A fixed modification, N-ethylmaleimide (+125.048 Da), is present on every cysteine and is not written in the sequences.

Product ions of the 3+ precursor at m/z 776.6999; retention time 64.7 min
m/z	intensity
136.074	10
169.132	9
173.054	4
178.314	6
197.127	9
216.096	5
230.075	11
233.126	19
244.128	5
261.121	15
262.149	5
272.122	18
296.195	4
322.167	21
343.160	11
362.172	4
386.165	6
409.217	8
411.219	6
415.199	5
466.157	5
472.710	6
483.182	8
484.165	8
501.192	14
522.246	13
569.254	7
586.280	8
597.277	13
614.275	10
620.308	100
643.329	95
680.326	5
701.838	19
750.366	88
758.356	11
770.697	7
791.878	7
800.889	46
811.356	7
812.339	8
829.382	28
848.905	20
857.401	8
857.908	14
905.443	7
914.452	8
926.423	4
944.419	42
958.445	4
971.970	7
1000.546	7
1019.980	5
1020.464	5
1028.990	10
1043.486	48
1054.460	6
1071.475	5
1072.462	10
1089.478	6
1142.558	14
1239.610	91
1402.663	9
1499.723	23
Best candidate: DGVNDLNTPYPVVDADPHFSR
ID confidence: 0.99
Calculated mass: 2327.0818 Da; Error: -1.7 ppm; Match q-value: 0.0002; From protein: BY PROTMAP: gi|472580641|gb|EMS18425.1| NADH:ubiquinone oxidoreductase 21kD subunit [Rhodosporidium toruloides NP11] gi|647397128|emb|CDR39920.1| RHTO0S04e12024g1_1 [Rhodosporidium toruloides] (FGENESH: predicted gene_8.473, A0A0K3CJC5); Organism: Rhodotorula toruloides; Measured neutral mass: 2327.078 Da; Residues whose order the peaks leave open: D1-G2, P17-H18, S20-R21
Fragment assignments:
136.074	10	imm(Y)
169.132	9	int. PV-CO
173.054	4	b2
178.314	6	none
197.127	9	int. PV
216.096	5	int. NT
230.075	11	int. ND
233.126	19	int. PY-CO
244.128	5	a3
261.121	15	int. PY
262.149	5	y2
272.122	18	b3
296.195	4	int. PVV
322.167	21	y5++
343.160	11	int. NDL
362.172	4	int. TPY
386.165	6	b4
409.217	8	y3
411.219	6	int. PVVD
415.199	5	y7++
466.157	5	none
472.710	6	y8++
483.182	8	b5-H2O
484.165	8	b5-NH3
501.192	14	b5
522.246	13	y9++
569.254	7	none
586.280	8	a6
597.277	13	none
614.275	10	b6
620.308	100	y11++
643.329	95	y5
680.326	5	none
701.838	19	y12++
750.366	88	y13++
758.356	11	y6
770.697	7	p-H2O+++
791.878	7	y14-H2O++
800.889	46	y14++
811.356	7	b8-H2O
812.339	8	b8-NH3
829.382	28	none
848.905	20	y15-H2O++
857.401	8	none
857.908	14	y15++
905.443	7	y16-H2O++
914.452	8	y16++
926.423	4	b9
944.419	42	y8
958.445	4	none
971.970	7	y17++
1000.546	7	none
1019.980	5	y18-H2O++
1020.464	5	y18-NH3++
1028.990	10	y18++
1043.486	48	y9
1054.460	6	none
1071.475	5	b10-H2O
1072.462	10	b10-NH3
1089.478	6	b10
1142.558	14	y10
1239.610	91	y11
1402.663	9	y12
1499.723	23	none

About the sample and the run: Organisms in this study: Yarrowia lipolytica and Rhodotorula toruloides. Recorded for this sample: strain: IFO0880; material: cells; method: label-free data-dependent acquisition, Orbitrap Fusion Lumos. The proteins had been digested by trypsin. Fragmentation = HCD.